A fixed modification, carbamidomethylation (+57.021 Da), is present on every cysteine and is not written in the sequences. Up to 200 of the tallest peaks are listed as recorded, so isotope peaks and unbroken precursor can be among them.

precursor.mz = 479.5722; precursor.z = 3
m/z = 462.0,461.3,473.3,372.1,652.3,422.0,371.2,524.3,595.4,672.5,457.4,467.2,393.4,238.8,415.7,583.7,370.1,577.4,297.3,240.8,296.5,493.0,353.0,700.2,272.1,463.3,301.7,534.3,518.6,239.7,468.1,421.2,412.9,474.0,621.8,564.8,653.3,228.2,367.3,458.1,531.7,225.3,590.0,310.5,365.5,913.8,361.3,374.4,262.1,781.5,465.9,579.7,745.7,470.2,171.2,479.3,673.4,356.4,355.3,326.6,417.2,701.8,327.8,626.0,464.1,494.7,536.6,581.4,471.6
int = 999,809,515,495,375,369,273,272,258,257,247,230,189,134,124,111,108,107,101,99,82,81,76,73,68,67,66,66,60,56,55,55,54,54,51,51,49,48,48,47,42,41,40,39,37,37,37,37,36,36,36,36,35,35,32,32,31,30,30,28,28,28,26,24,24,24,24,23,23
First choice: HATPPPALGAAT(ph)PR
P(correct): 99%
PTMs: phosphorylation on T12; Mass error: -1.8 ppm; Share of listed intensity explained: 38%; Bond coverage: 7 of 13; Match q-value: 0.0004; Observed mass: 1435.695 Da; Order taken from the database: H1-P5, P6-A7, P13-R14
Ions assigned:
y3-H3PO4 355.3
b8++ 393.4
b9++ 422.0
b10++ 457.4
y9++ 467.2
p-H2O+++ 473.3
b11++ 493.0
y4 524.3
b12-H3PO4++ 534.3
b12++ 583.7
y5 595.4
y6 652.3
y6 M+1 653.3
b7 672.5
b7 M+1 673.4

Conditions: Phosphopeptide-enriched digests of Chlamydomonas cells analysed by LC-MS/MS on an LTQ Orbitrap. Sample details: organism: Chlamydomonas reinhardtii; material: cells; genotype: wild type; medium: photoautotrophic, nitrogen-deficient, air with 5% CO2. Peptides were produced with trypsin as the protease. Recorded on LTQ Orbitrap. The fragment scans are low resolution (about ±0.5 m/z).